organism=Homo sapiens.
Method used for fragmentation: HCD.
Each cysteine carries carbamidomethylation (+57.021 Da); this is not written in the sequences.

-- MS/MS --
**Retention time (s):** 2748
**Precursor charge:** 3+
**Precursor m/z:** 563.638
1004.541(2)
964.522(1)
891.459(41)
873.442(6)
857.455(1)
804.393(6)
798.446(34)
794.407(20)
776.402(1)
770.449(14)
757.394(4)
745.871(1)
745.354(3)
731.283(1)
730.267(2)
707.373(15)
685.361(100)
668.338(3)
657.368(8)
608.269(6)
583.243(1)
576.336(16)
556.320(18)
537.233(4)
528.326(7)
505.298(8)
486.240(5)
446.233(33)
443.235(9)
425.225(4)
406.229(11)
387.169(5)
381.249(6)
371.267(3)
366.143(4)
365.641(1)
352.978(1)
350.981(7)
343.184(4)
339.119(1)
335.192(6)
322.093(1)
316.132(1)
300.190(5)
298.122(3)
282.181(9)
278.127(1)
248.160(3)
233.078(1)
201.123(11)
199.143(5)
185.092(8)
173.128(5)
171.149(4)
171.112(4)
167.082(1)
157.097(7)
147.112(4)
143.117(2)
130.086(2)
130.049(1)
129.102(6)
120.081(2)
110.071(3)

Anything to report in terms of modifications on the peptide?
Nope.

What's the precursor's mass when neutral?
Mass (neutral) 1687.892 Da, computed as (m/z − 1.00728) × 3.

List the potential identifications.
RQASIELPSMAVASTK (99%)

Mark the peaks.
y1 at 147.112, y2 at 248.160, y3 at 335.192, y4 at 406.229, y5 at 505.298, y6 at 576.336, y7 at 707.373, y8 at 794.407, y9 at 891.459, y9²⁺ at 446.233, y10 at 1004.541, b4 at 443.235, b5 at 556.320, b6 at 685.361, b6²⁺ at 343.184, b7 at 798.446, y1-H2O at 129.102, y1-NH3 at 130.086, y8-H2O at 776.402, y9-H2O at 873.442, b4-H2O at 425.225, b6-NH3 at 668.338, b9-H2O at 964.522, a5 at 528.326, a6 at 657.368, a7 at 770.449, internal-AV-CO at 143.117, internal-PS-CO at 157.097, internal-PS-H2O at 167.082, internal-AV at 171.112, internal-SI-CO at 173.128, internal-PS at 185.092, internal-SI at 201.123, internal-PSM-H2O at 298.122, internal-PSM at 316.132, internal-PSMA at 387.169, internal-PSMAV at 486.240